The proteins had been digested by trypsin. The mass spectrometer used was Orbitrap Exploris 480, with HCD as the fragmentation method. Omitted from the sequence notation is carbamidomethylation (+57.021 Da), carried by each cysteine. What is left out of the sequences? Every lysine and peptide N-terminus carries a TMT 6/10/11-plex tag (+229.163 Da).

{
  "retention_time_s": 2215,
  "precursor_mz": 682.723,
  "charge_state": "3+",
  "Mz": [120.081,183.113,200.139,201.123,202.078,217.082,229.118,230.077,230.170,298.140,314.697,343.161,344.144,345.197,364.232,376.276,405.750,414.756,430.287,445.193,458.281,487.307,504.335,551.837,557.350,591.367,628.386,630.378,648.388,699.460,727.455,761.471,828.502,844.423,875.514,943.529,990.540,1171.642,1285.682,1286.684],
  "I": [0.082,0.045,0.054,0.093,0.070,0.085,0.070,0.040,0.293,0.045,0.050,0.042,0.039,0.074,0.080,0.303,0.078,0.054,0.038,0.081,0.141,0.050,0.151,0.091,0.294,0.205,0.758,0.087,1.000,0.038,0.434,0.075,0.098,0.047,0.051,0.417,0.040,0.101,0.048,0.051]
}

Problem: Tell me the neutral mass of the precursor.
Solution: Using (m/z − 1.00728) × 3, the mass is 2045.147 Da.

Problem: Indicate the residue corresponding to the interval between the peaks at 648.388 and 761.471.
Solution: Peak-to-peak difference 113.083; matches leucine or isoleucine (L/I), residue mass 113.084.

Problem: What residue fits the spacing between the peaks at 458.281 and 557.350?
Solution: A residue mass of 99.068, that of valine (V), matches the observed gap of 99.069.

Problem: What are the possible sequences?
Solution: DIVAVTDLDNIGSQK, probability 0.99

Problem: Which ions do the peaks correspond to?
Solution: {"183.113": "internal VT-H2O", "201.123": "internal VT", "217.082": "internal TD", "229.118": "internal DL", "230.077": "internal DN", "230.170": "intact tag", "343.161": "internal LDN", "344.144": "internal DLD", "345.197": "b1", "376.276": "y1", "430.287": "a2", "445.193": "internal TDLD", "458.281": "b2", "487.307": "y2-NH3", "504.335": "y2", "557.350": "b3", "591.367": "y3", "628.386": "b4", "630.378": "y4-H2O", "648.388": "y4", "699.460": "a5", "727.455": "b5", "761.471": "y5", "828.502": "b6", "875.514": "y6", "943.529": "b7", "990.540": "y7", "1171.642": "b9", "1285.682": "b10", "1286.684": "b10 M+1"}

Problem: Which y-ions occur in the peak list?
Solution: y1, y2, y3, y4, y5, y6 and y7.

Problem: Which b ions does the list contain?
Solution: b1, b2, b3, b4, b5, b6, b7, b9 and b10.

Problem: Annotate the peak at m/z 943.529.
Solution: m/z 943.529: b7, the first 7 residues (DIVAVTD), charge 1+.

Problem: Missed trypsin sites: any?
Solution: None were missed.